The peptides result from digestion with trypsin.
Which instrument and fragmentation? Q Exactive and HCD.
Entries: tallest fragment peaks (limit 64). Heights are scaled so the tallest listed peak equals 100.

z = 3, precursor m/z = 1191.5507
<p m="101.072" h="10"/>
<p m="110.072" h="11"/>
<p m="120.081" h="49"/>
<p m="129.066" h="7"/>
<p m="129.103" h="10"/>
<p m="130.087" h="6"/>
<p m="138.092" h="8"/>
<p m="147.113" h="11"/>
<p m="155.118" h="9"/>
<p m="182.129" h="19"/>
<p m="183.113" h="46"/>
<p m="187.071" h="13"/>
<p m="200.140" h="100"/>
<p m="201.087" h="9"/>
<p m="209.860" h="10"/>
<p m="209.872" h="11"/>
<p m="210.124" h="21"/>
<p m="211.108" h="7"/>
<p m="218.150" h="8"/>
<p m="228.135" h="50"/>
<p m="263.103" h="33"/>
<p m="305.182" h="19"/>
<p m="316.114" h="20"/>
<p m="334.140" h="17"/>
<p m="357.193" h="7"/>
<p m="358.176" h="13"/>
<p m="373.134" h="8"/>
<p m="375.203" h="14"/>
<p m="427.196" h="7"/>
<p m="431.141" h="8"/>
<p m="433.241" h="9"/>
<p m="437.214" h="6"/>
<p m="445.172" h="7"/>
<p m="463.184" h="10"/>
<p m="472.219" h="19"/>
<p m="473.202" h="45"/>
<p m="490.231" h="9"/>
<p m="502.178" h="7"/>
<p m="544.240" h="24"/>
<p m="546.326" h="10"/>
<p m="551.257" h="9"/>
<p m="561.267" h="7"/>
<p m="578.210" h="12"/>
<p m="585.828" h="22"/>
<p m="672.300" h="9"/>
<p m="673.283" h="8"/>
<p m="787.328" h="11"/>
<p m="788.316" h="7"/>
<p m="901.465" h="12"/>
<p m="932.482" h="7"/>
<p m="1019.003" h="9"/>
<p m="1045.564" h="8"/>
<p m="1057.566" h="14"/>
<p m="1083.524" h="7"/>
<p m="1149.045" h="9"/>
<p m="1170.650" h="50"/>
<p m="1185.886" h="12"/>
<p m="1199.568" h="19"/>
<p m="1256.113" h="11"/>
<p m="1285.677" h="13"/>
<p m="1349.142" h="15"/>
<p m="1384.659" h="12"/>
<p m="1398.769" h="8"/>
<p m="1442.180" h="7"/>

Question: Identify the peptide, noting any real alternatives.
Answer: QVFDAEDAGEITMETYC(cam)DVLDIRPEELQSAK (prob. 0.99)

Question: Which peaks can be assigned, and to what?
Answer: 101.072 a1, 120.081 imm F, 129.066 int AG, 129.103 y1-H2O, 130.087 y1-NH3, 147.113 y1, 187.071 int DA, 200.140 a2, 201.087 int AE, 210.124 b2-H2O, 211.108 b2-NH3, 218.150 y2, 228.135 b2, 263.103 int FD, 305.182 y3, 316.114 int DAE, 334.140 int FDA, 357.193 b3-H2O, 358.176 b3-NH3, 373.134 int EDAG, 375.203 b3, 431.141 int DAED, 433.241 y4, 463.184 int FDAE, 472.219 b4-H2O, 473.202 b4-NH3, 490.231 b4, 544.240 b5-NH3, 546.326 y5, 561.267 b5, 585.828 y10++, 672.300 b6-H2O, 673.283 b6-NH3, 787.328 b7-H2O, 788.316 b7-NH3, 901.465 y8, 1019.003 y17++, 1057.566 y9, 1083.524 y18++, 1149.045 y19++, 1170.650 y10, 1185.886 precursor-NH3+++, 1199.568 y20++, 1256.113 y21++, 1285.677 y11, 1349.142 y23++, 1384.659 y24++, 1398.769 y12, 1442.180 y25++